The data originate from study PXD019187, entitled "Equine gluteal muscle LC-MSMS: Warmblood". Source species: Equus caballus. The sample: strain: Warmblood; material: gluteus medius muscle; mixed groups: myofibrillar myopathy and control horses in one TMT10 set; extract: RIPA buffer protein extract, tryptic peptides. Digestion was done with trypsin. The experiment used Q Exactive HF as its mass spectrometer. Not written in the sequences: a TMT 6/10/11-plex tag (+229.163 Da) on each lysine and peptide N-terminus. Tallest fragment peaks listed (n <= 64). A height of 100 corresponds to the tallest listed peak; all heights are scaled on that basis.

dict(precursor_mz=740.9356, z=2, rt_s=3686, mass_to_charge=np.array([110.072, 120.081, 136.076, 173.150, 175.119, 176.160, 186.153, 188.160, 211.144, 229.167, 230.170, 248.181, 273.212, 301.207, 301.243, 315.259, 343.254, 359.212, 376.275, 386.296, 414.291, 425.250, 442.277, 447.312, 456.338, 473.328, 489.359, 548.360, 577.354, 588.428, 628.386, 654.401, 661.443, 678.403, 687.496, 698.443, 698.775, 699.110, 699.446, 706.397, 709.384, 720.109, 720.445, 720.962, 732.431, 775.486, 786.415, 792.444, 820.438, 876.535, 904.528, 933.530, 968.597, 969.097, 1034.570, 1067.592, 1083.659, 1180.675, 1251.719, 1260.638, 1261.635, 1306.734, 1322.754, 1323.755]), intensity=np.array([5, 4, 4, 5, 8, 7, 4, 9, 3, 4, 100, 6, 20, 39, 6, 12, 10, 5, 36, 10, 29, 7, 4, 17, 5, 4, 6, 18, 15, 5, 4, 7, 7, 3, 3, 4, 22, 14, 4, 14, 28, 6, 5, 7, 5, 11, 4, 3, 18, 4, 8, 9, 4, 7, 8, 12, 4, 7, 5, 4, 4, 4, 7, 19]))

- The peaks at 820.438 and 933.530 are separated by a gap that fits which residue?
  The match is leucine or isoleucine (L/I): gap 113.092, residue mass 113.084.

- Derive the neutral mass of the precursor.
  1479.857 Da, where the mass equals 2 times (m/z − 1.00728).

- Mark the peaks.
  immonium Y 136.076 | whole tag 230.170 | a1 273.212 | b1 301.207 | y1 376.275 | a2 386.296 | b2 414.291 | y2 447.312 | y3 548.360 | b3 577.354 | y4 661.443 | a4 678.403 | b4 706.397 | precursor-NH3++ 732.431 | y5 775.486 | a5 792.444 | b5 820.438 | y6 904.528 | b6 933.530 | b7 1034.570 | y7 1067.592 | y8 1180.675

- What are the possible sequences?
  #1 ALYENLTAK (very high)

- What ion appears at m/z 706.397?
  The peak at m/z 706.397 is b4: the first 4 residues (ALYE), charge 1+.

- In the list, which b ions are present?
  b1, b2, b3, b4, b5, b6 and b7.

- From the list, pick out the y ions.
  y1, y2, y3, y4, y5, y6, y7 and y8.

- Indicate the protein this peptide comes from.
  Leucine-rich PPR motif-containing protein, mitochondrial (LRPPRC, F6YN63), residues 1324 to 1332.